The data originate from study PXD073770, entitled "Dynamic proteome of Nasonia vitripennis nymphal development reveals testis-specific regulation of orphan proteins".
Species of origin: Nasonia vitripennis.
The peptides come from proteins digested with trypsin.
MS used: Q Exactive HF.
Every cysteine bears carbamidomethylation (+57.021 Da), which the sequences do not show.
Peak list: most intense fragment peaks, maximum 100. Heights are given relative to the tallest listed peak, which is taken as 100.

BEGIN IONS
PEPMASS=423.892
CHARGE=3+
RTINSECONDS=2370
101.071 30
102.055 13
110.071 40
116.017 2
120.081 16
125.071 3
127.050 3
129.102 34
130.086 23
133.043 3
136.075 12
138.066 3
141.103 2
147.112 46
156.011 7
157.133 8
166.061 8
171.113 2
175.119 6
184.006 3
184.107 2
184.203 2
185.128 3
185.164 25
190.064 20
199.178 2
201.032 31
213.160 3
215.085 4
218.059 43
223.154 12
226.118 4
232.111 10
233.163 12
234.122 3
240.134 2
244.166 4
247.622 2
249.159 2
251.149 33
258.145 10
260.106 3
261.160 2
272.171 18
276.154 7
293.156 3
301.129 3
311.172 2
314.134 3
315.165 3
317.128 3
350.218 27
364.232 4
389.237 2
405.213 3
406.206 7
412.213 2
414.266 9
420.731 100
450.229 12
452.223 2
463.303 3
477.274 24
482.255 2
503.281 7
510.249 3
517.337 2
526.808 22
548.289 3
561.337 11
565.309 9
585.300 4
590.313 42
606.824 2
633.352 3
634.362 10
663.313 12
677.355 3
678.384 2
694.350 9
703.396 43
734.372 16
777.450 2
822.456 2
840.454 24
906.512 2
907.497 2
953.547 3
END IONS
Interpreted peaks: 420.731 [y7++]; 147.112 [y1]; 218.059 [b2]; 703.396 [y6]; 590.313 [y5]; 110.071 [immonium H]; 129.102 [y1-H2O]; 251.149 [internal-LH]; 350.218 [internal-VLH]; 185.164 [internal-VL-CO]; 840.454 [y7]; 477.274 [y8++]; 130.086 [y1-NH3]; 526.808 [y9++]; 190.064 [a2]; 102.055 [immonium E]; 223.154 [internal-LH-CO]; 232.111 [internal-CV-CO]; 258.145 [y2-H2O]; 503.281 [y4]; 276.154 [y2]; 364.232 [internal-LHI]; 260.106 [internal-CV]; 315.165 [internal-ISN]; 133.043 [immonium C(cam)]; 213.160 [internal-VL]; 317.128 [b3]; 463.303 [internal-VLHI]; 953.547 [y8]; 510.249 [internal-CVLH]; 606.824 [y10++]; 389.237 [y3]; 452.223 [internal-HISN]
Top hit: GCVLHISNLEK
Certainty: 99%
Next best: none found
Molecular formula: C54H92N16O17S
Calculated monoisotopic mass: 1268.6547 Da
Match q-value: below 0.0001
Source protein: La protein homolog (100121050, A0A7M7IYU5)